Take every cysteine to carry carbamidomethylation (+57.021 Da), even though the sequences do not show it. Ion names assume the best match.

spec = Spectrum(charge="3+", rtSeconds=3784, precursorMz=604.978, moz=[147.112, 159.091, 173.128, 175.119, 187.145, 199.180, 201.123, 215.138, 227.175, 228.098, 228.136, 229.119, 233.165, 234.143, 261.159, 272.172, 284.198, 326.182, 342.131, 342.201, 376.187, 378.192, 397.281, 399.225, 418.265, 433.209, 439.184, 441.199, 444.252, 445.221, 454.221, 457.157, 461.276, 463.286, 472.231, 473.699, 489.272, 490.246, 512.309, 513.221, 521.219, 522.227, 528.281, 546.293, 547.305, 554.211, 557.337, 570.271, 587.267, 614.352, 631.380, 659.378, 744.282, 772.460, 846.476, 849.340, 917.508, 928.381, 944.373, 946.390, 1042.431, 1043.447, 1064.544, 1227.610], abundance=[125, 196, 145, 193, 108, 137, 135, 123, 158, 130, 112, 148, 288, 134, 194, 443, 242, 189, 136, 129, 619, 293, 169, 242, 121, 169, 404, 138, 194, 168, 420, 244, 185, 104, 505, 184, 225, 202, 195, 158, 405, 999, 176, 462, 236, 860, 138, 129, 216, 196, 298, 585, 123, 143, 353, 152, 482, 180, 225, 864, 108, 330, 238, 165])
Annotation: y8 (917.508), y7 (846.476), y9 (1064.544), y5 (547.305), imm W (159.091), y10 (1227.610), y4-NH3^2+ (201.123), y2 (234.143), y1 (147.112), y4 (418.265), b3 (228.136)
Best candidate: GAVSSALYM(ox)AWLEALSK
Match confidence: highly likely
Mods: oxidation on M9; Calculated mass: 1811.9128 Da; Taxon: Homo sapiens; Neutral mass: 1811.912 Da

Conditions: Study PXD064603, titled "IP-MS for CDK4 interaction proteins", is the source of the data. The analysed material came from Homo sapiens. Flag immunoprecipitation-mass spectrometry was used to find proteins that interact with CDK4, seeking deubiquitinases that control CDK4 stability. HEK-293T cells were transfected with Flag-tagged CDK4 or an empty Flag vector and the anti-Flag pull-downs were compared. The sample: strain: HEK-293T; material: cells; genotype: Flag-CDK4 overexpression; treatment: anti-Flag immunoprecipitation; time: 48 h after transfection; extract: Flag M2-agarose pull-down, SDS-PAGE. Proteolytic enzyme: trypsin. Acquired on Orbitrap Fusion Lumos with HCD.